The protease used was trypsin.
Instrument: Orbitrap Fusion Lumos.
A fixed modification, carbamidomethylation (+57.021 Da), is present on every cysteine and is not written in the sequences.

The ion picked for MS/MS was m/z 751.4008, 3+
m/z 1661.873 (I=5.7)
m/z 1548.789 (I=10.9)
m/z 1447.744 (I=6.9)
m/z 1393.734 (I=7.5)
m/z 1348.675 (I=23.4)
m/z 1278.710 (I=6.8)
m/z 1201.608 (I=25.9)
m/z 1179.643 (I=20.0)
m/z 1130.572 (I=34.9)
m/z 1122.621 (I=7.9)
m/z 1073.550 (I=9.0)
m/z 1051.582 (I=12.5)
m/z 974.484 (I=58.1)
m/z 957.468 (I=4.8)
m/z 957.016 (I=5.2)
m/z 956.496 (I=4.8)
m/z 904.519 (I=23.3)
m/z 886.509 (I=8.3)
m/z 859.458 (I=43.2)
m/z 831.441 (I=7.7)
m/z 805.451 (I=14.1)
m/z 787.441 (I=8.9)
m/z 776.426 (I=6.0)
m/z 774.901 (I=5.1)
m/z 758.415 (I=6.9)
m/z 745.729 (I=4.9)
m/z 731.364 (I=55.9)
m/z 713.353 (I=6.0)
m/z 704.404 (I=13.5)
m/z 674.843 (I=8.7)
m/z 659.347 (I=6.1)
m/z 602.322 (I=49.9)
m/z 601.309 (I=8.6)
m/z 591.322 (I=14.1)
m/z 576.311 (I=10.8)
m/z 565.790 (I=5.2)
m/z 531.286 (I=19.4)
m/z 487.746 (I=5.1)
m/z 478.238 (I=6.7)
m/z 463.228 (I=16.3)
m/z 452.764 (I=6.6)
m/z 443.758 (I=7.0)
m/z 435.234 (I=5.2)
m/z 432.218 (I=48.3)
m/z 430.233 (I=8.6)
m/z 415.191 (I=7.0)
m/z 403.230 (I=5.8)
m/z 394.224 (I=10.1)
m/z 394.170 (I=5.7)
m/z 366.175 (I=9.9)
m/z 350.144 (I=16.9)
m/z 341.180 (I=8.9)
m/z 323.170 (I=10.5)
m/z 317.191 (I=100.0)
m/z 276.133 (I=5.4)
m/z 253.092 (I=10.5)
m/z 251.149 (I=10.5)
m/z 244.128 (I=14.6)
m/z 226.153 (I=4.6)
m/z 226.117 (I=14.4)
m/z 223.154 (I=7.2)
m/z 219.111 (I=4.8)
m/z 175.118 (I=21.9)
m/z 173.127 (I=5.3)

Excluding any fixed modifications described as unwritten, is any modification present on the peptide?
No, none to report.

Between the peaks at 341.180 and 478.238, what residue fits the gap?
That is a gap of 137.058, so it matches histidine (H) (residue mass 137.059).

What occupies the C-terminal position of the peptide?
The residue is arginine (R).

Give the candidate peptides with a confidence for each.
KPDHLITVFAGVDKEAVDAAR [0.99]

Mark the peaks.
y1	175.118
internal FA	219.111
internal HL-CO	223.154
b2	226.153
internal DK	244.128
internal HL	251.149
internal DH	253.092
internal FAG	276.133
y3	317.191
b3-H2O	323.170
b3	341.180
internal PDH	350.144
internal DHL	366.175
b7-H2O^2+	394.224
b7^2+	403.230
y4-NH3	415.191
y8^2+	430.233
y4	432.218
b8-H2O^2+	443.758
b8^2+	452.764
internal PDHL	463.228
b4	478.238
y9^2+	487.746
y5	531.286
y11^2+	565.790
internal PDHLI	576.311
b5	591.322
y12^2+	601.309
y6	602.322
y13^2+	674.843
b6	704.404
y7-H2O	713.353
y7	731.364
parent-NH3^3+	745.729
y15^2+	774.901
b7-H2O	787.441
b7	805.451
y16^2+	831.441
y8	859.458
b8-H2O	886.509
b8	904.519
y9	974.484
b9	1051.582
y10	1073.550
b10	1122.621
y11	1130.572
b11	1179.643
y12	1201.608
b12	1278.710
y13	1348.675
b13	1393.734
y14	1447.744
y15	1548.789
y16	1661.873

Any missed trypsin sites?
The sequence shows 1: after K14.

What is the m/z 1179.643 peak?
m/z 1179.643, ion b11, the first 11 residues (KPDHLITVFAG), charge 1+.

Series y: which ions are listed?
y1, y3, y4, y5, y6, y7, y8, y9, y10, y11, y12, y13, y14, y15 and y16.

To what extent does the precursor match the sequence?
Using the theoretical m/z of 751.4060, one obtains an error of -6.9 ppm.